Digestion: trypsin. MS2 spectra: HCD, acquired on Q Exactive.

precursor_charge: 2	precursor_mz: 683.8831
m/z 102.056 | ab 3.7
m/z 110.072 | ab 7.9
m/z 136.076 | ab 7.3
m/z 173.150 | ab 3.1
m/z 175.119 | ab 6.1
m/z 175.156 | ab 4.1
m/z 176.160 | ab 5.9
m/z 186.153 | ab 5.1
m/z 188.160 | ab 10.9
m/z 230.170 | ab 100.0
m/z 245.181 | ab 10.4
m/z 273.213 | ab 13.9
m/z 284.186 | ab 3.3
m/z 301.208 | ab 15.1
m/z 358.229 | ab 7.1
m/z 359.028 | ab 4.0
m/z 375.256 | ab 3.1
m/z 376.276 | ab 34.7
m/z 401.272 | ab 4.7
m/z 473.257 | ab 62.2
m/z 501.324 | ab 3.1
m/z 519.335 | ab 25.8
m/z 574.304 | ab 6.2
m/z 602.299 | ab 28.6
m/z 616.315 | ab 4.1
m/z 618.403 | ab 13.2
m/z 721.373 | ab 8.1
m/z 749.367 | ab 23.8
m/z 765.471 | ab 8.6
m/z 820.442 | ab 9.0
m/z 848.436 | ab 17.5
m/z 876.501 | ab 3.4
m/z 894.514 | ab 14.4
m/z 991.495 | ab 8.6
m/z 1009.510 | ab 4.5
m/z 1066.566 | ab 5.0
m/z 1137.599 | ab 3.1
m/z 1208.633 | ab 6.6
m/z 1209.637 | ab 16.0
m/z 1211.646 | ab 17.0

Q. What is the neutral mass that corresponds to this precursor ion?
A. Multiplying (m/z − 1.00728) by 2 gives a neutral mass of 1365.752 Da.

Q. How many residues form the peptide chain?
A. It has 8 residues.

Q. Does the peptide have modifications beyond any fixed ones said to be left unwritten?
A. Yes, the following: a TMT 6/10/11-plex tag on the N-terminus, methylation on E7 and a TMT 6/10/11-plex tag on K8.

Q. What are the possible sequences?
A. (tmt)-AGDEFVE(me)K(tmt)
Probability correct: 90%

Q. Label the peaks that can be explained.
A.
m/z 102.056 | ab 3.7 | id E immonium
m/z 110.072 | ab 7.9 | id ?
m/z 136.076 | ab 7.3 | id ?
m/z 173.150 | ab 3.1 | id ?
m/z 175.119 | ab 6.1 | id ?
m/z 175.156 | ab 4.1 | id ?
m/z 176.160 | ab 5.9 | id ?
m/z 186.153 | ab 5.1 | id ?
m/z 188.160 | ab 10.9 | id ?
m/z 230.170 | ab 100.0 | id cleaved tag
m/z 245.181 | ab 10.4 | id ?
m/z 273.213 | ab 13.9 | id a_1
m/z 284.186 | ab 3.3 | id ?
m/z 301.208 | ab 15.1 | id b_1
m/z 358.229 | ab 7.1 | id b_2
m/z 359.028 | ab 4.0 | id ?
m/z 375.256 | ab 3.1 | id ?
m/z 376.276 | ab 34.7 | id y_1
m/z 401.272 | ab 4.7 | id ?
m/z 473.257 | ab 62.2 | id b_3
m/z 501.324 | ab 3.1 | id y_2-H2O
m/z 519.335 | ab 25.8 | id y_2
m/z 574.304 | ab 6.2 | id a_4
m/z 602.299 | ab 28.6 | id b_4
m/z 616.315 | ab 4.1 | id ?
m/z 618.403 | ab 13.2 | id y_3
m/z 721.373 | ab 8.1 | id a_5
m/z 749.367 | ab 23.8 | id b_5
m/z 765.471 | ab 8.6 | id y_4
m/z 820.442 | ab 9.0 | id a_6
m/z 848.436 | ab 17.5 | id b_6
m/z 876.501 | ab 3.4 | id y_5-H2O
m/z 894.514 | ab 14.4 | id y_5
m/z 991.495 | ab 8.6 | id b_7
m/z 1009.510 | ab 4.5 | id ?
m/z 1066.566 | ab 5.0 | id y_7
m/z 1137.599 | ab 3.1 | id ?
m/z 1208.633 | ab 6.6 | id ?
m/z 1209.637 | ab 16.0 | id ?
m/z 1211.646 | ab 17.0 | id ?

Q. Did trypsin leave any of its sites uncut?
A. Missed cleavages: none.

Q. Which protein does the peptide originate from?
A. Hydroxyacyl-coenzyme A dehydrogenase, mitochondrial (Hadh, Q61425), residues 88 to 95.